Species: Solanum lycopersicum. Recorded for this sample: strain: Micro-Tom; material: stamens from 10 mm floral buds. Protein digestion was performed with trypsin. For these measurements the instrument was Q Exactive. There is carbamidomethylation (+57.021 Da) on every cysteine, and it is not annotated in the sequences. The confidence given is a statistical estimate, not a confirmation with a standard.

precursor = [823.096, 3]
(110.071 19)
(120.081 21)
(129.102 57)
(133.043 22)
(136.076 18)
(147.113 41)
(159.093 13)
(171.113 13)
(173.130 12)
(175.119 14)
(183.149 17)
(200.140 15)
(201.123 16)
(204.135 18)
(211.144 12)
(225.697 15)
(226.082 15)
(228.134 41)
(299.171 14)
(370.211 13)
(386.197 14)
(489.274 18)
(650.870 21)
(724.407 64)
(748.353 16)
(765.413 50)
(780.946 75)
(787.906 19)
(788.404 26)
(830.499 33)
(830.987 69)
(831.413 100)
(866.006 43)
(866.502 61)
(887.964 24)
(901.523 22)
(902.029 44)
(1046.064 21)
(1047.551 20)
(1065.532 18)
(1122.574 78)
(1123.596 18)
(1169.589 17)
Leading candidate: INEEYVINSIAVGGGSVYLDNIK
ID confidence: fairly confident, 90%
Modified residues: none | Theoretical neutral mass: 2466.2642 Da | Matched intensity: 26% | Backbone bonds with an ion: 5 of 22 | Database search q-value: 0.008 | Protein: Uncharacterized protein (LOC101244265, A0A3Q7FP19) | Organism: Solanum lycopersicum | Measured neutral mass: 2466.266 Da | Order not fixed by the main ion series: I1-N2, E3-V6, I7-V12, G13-V17, Y18-I22
Peak assignments:
129.102 y1-H2O
136.076 imm(Y)
147.113 y1
200.140 a2
228.134 b2
748.353 b6
765.413 y6
1047.551 y10-H2O
1122.574 y11